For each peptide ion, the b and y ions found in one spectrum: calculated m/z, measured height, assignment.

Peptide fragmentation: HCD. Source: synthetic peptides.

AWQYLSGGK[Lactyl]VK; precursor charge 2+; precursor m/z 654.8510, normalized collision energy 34
BEGIN PEAKS
147.113: 362 y1
246.181: 166 y2
258.124: 559 b2
386.182: 323 b3
446.297: 61 y3
503.319: 118 y4
549.246: 74 b4
560.340: 401 y5
647.372: 1000 y6
760.456: 694 y7
923.520: 903 y8
1051.578: 315 y9
END PEAKS

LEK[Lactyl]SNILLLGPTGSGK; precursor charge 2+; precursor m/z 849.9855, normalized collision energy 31
BEGIN PEAKS
147.113: 463 y1
204.134: 34 y2
243.134: 202 b2
291.166: 50 y3
348.188: 174 y4
443.250: 312 b3
449.235: 45 y5
546.288: 343 y6
603.310: 1000 y7
644.325: 41 b5
716.394: 488 y8
748.422: 48 b14^2
757.409: 134 b6
829.478: 391 y9
870.493: 68 b7
942.562: 376 y10
1055.646: 191 y11
1153.683: 25 b10
1169.689: 106 y12
1256.721: 166 y13
1456.837: 17 y14
END PEAKS

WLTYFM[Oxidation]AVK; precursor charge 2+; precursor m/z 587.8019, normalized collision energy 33
BEGIN PEAKS
147.113: 659 y1
246.181: 114 y2
300.171: 206 b2
317.218: 226 y3
401.218: 72 b3
464.254: 111 y4
611.322: 339 y5
774.385: 374 y6
875.433: 1000 y7
988.517: 352 y8
END PEAKS

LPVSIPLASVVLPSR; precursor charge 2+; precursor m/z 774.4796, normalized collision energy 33
BEGIN PEAKS
175.119: 50 y1
211.144: 124 b2
310.213: 59 b3
359.204: 39 y3
379.232: 262 y7^2
397.245: 152 b4
472.288: 11 y4
510.329: 38 b5
519.819: 20 y10^2
571.356: 18 y5
670.425: 14 y6
717.938: 10 y14^2
757.457: 45 y7
828.494: 46 y8
941.578: 27 y9
1038.631: 1000 y10
1151.715: 41 y11
1238.747: 142 y12
1337.815: 54 y13
END PEAKS

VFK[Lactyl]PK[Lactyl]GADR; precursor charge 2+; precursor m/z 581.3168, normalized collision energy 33
BEGIN PEAKS
175.119: 151 y1
247.144: 67 b2
290.146: 18 y2
309.664: 6 y5^2
358.190: 165 y6^2
418.204: 61 y4
447.260: 117 b3
458.248: 161 y7^2
618.321: 65 y5
715.373: 1000 y6
915.489: 216 y7
1062.558: 28 y8
END PEAKS

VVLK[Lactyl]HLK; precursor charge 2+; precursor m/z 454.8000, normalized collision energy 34
BEGIN PEAKS
147.113: 252 y1
199.144: 289 b2
260.197: 104 y2
355.732: 179 y5^2
397.256: 466 y3
405.266: 138 y6^2
597.372: 375 y4
710.456: 1000 y5
809.524: 377 y6
END PEAKS